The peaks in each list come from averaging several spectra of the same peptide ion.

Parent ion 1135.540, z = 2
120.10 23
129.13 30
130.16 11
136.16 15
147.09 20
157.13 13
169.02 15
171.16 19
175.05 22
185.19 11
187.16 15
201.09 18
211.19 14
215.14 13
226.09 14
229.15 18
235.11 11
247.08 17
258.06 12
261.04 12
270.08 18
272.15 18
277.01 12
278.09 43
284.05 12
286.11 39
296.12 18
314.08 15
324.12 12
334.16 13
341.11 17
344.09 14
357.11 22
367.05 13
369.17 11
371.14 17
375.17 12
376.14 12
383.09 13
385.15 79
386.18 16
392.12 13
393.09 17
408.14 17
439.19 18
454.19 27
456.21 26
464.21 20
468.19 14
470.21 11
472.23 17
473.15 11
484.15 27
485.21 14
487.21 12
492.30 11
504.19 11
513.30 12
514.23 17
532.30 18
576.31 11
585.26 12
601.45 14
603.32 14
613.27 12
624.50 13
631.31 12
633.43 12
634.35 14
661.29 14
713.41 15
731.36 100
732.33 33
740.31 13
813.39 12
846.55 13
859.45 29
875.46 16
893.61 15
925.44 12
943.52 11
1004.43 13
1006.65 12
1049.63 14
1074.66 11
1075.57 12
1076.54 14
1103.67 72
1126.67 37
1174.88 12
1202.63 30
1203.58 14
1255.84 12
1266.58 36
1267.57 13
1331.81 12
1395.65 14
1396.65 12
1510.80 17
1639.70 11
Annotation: 120.10 [immonium F], 129.13 [a2 or y1-18], 136.16 [immonium Y], 147.09 [y1], 157.13 [b2], 261.04 [y2-17], 270.08 [b3], 278.09 [y2], 357.11 [a4], 375.17 [y3-18], 376.14 [y3-17], 385.15 [b4], 386.18 [b4+i], 393.09 [y3], 456.21 [a5], 464.21 [y4], 484.15 [b5], 585.26 [y10(2+)], 603.32 [a6], 613.27 [b6-18], 631.31 [b6], 634.35 [y6], 731.36 [y7], 732.33 [y7+i], 859.45 [y8], 875.46 [b8], 943.52 [y16(2+)], 1004.43 [b9], 1126.67 [parent-18(2+)], 1266.58 [y11], 1267.57 [y11+i], 1395.65 [y12], 1396.65 [y12+i], 1510.80 [y13], 1639.70 [y14]
Suggested sequence: VGLDVFEDEPYM(ox)KPGLADMK
Match confidence: 99%
Lower-ranked matches: none
Modified residues: oxidation on M12 | Formula: C101H156N22O33S2 | Calculated mass: 2269.0647 Da

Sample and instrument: Sample organism: Zea mays. Fragmentation was carried out by HCD. Fragment masses are of low resolution, good to about 0.5 m/z.